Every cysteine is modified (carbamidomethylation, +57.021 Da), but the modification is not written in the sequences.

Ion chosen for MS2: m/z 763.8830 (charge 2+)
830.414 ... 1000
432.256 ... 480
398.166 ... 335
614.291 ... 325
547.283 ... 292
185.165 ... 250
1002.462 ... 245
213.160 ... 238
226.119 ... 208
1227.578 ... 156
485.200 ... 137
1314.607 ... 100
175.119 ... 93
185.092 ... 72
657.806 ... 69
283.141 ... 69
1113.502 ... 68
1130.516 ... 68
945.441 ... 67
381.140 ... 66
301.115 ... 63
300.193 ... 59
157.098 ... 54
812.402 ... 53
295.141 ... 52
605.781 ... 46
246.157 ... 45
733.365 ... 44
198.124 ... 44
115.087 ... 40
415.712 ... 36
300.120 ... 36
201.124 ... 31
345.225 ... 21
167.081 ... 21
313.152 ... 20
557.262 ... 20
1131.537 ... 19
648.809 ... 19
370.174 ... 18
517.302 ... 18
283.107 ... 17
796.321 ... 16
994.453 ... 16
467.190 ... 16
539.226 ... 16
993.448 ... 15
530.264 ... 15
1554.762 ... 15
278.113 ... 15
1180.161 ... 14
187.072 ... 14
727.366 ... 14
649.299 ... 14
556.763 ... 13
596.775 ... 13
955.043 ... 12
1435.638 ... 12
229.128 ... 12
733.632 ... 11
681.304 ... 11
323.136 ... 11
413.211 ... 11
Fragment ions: internal SP-CO at 157.098 | internal SP-H2O at 167.081 | y1 at 175.119 | internal SP at 185.092 | a2 at 185.165 | internal Q(+0.98)G at 187.072 | internal LS at 201.124 | b2 at 213.160 | y2-NH3 at 229.128 | y2 at 246.157 | b3 at 300.193 | internal Q(+0.98)GGG at 301.115 | y3 at 345.225 | internal PQ(+0.98)GGG at 398.166 | y7 2+ at 415.712 | y4 at 432.256 | y5 at 547.283 | y11-H2O 2+ at 556.763 | y12-NH3 2+ at 605.781 | y12 2+ at 614.291 | y13-NH3 2+ at 649.299 | y13 2+ at 657.806 | y6 at 733.365 | y7-H2O at 812.402 | y7 at 830.414 | y11-NH3 at 1113.502 | y11 at 1130.516 | y12 at 1227.578 | y13 at 1314.607
Peptide candidates:
1. VLSPQ(+0.98)GGGPWDSVAR 0.99
Molecular formula: C67H103N19O22
Theoretical neutral mass: 1525.7525 Da
Protein match: Advanced glycosylation end product-specific receptor (AGER, Q15109)
Position in protein: 63-77
Protein's organism: Homo sapiens
Neutral mass: 1525.751 Da
Order not shown by the fragments: V1-L2, Q5-G8

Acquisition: The analysed material came from Homo sapiens. The study asks how hepatitis B virus replication and its X protein (HBx) change the protein content of exosomes released by hepatoma cells. SILAC-labelled Huh-7 cells were transfected with HBx, wild-type HBV or HBx-null HBV replicon plasmids, and exosome proteins were quantified by LC-MS/MS, with conditions mixed within each run. Experimental condition: strain: Huh-7; material: exosomes; method: SILAC, Q Exactive. Proteins were cut into peptides with trypsin. Fragmentation: HCD.